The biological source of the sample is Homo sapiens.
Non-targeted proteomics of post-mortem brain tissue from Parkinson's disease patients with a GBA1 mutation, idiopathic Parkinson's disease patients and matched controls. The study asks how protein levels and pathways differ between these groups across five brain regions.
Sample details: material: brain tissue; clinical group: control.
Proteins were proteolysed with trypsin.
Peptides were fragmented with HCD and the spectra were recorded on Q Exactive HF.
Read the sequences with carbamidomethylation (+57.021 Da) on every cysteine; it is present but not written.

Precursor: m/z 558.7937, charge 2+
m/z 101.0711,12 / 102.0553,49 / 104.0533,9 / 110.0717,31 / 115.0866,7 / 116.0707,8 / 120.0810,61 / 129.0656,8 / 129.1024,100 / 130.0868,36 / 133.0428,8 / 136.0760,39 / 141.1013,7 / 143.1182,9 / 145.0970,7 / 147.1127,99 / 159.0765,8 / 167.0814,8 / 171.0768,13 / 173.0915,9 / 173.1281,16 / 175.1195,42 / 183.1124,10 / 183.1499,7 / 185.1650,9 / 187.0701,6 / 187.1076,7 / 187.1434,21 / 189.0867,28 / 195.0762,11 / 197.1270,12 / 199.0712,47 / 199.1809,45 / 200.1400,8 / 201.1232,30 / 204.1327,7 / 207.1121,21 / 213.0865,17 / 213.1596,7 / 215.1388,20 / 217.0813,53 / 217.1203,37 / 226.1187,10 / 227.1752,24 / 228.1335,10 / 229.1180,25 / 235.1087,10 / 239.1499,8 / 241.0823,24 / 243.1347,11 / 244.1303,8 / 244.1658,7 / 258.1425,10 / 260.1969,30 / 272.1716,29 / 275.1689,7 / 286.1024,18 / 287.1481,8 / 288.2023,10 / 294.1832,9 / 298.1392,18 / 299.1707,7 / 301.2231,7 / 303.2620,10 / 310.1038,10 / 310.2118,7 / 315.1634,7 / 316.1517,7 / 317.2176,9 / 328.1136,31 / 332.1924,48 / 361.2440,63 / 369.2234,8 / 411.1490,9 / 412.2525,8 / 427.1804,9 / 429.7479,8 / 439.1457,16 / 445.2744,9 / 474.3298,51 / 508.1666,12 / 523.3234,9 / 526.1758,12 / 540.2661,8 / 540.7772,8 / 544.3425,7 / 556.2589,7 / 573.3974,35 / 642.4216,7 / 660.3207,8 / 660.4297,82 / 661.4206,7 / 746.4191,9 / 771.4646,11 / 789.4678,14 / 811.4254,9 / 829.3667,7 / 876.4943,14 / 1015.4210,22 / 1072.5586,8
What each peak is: 147.1127 y1, 260.1969 y2, 361.2440 y3, 474.3298 y4, 573.3974 y5, 660.4297 y6, 789.4678 y7, 241.0823 b2, 328.1136 b3, 129.1024 y1-H2O, 130.0868 y1-NH3, 642.4216 y6-H2O, 771.4646 y7-H2O, 429.7479 y8-H2O^2+, 310.1038 b3-H2O, 439.1457 b4-H2O, 526.1758 b5-H2O, 213.0865 a2, 298.1392 internal ESV-H2O, 316.1517 internal ESV, 101.0711 imm Q, 102.0553 imm E
Possible identities:
* [Gln->pyro-Glu]-QESESVLTLK [0.99]
Modifications: cyclisation to pyroglutamate on the N-terminus | Molecular formula: C48H81N11O19 | Calculated mass: 1115.5710 Da | Bonds covered: 8 of 9 | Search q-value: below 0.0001 | Source protein: Serine/threonine-protein phosphatase 2B catalytic subunit gamma isoform (PPP3CC, P48454) | Taxon: Homo sapiens | Neutral mass: 1115.573 Da